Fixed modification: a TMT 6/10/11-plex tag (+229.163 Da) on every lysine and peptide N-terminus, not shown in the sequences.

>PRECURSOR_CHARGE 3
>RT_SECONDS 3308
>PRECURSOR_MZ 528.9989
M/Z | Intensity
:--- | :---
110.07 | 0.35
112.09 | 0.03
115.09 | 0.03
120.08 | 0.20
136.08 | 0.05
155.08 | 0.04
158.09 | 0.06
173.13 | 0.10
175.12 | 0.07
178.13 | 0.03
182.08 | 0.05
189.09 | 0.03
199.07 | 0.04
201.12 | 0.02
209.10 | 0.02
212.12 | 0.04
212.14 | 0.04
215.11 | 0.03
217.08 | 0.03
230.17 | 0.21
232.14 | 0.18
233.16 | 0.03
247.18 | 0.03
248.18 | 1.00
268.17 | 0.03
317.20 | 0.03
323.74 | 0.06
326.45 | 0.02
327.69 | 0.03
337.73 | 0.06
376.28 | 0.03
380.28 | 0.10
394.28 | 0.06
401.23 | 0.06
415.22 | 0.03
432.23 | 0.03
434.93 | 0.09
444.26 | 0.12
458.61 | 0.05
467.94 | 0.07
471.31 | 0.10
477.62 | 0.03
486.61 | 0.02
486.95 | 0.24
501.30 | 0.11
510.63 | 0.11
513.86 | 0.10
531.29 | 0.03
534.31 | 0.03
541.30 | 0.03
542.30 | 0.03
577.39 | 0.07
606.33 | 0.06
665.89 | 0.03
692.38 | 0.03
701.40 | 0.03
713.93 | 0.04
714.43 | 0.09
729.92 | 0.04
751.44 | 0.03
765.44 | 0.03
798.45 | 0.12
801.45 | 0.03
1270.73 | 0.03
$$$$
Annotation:
175.12	y1 +R
232.14	y2 +G
531.29	y5 +VAE
701.40	y7 +GI
798.45	y8 +P
317.20	b1 +S
337.73	b2 2+ +K
394.28	b3 2+ +L
471.31	b5 2+ +PG
577.39	b7 2+ +IV
158.09	y1-NH3
215.11	y2-NH3
112.09	imm R-NH3
230.17	tag ion
Call: SKLPGIVAEGR [high, 99%]
Explained intensity: 21%
Organism: Equus caballus

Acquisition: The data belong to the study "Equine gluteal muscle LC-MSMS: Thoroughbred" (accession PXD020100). The sample under study is from Equus caballus. Sample conditions: strain: Thoroughbred; material: gluteus medius muscle; mixed groups: 5 RER-susceptible and 5 control horses in one TMT11 multiplex. The protein sample was treated with trypsin for digestion. For these measurements the instrument was Q Exactive HF.